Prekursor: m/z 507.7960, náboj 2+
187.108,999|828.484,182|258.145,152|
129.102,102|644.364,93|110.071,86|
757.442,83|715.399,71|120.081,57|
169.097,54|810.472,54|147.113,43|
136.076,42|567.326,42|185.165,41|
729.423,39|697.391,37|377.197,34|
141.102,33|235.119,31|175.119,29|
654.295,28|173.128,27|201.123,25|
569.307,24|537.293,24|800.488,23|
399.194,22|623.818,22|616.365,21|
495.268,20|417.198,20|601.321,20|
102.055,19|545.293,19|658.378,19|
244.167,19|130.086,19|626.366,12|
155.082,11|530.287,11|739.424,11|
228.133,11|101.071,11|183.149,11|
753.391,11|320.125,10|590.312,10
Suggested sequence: VKESSIIAPA 90%
PTMs: none
Chemical formula: C45H79N11O15
Calculated monoisotopic mass: 1013.5757 Da
Precursor error: +1.7 ppm
Share of listed intensity explained: 64%
Bond coverage: 4 of 9
Precursor neutral mass: 1013.577 Da
Residues whose order the peaks leave open: V1-E3, S4-I6, P9-A10
Ions assigned: {"y2": 187.108, "y3": 258.145, "y7": 658.378, "b6": 644.364, "b7": 757.442, "b8": 828.484, "y2-H2O": 169.097, "b8-H2O": 810.472, "a6": 616.365, "a8": 800.488, "internal-SI-CO": 173.128, "internal-SI": 201.123, "internal-ESSI": 417.198, "Imm-E": 102.055}

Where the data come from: Sample details: run type: standard; material: synthetic tryptic peptide pool. Instrument: Orbitrap Fusion ETD, HCD. Source: synthetic peptides.